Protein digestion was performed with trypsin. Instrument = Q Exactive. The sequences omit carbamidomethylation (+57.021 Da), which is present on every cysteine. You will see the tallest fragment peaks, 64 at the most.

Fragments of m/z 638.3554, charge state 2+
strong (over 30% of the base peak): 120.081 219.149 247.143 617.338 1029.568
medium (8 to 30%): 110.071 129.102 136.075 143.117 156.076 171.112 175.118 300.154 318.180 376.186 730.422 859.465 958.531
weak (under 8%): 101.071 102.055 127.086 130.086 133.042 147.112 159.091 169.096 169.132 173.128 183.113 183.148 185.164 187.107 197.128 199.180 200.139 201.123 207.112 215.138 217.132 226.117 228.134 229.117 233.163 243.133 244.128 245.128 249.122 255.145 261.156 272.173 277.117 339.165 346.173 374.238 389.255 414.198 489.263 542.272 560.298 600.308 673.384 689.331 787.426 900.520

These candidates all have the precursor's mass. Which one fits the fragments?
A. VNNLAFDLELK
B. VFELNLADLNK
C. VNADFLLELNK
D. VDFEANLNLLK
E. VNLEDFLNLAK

The answer is B.

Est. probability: 0.90
What each peak is: immonium E at 102.055 | immonium F at 120.081 | y1-H2O at 129.102 | y1-NH3 at 130.086 | y1 at 147.112 | internal LN-CO at 200.139 | internal DL-CO at 201.123 | internal EL-CO at 215.138 | a2 at 219.149 | internal LN at 228.134 | internal DL at 229.117 | internal EL at 243.133 | y2-NH3 at 244.128 | b2 at 247.143 | internal FE-CO at 249.122 | y2 at 261.156 | internal FE at 277.117 | internal LAD at 300.154 | y3 at 374.238 | b3 at 376.186 | internal NLAD at 414.198 | b4 at 489.263 | y5 at 560.298 | y6 at 673.384 | b7 at 787.426 | y8 at 900.520 | y9 at 1029.568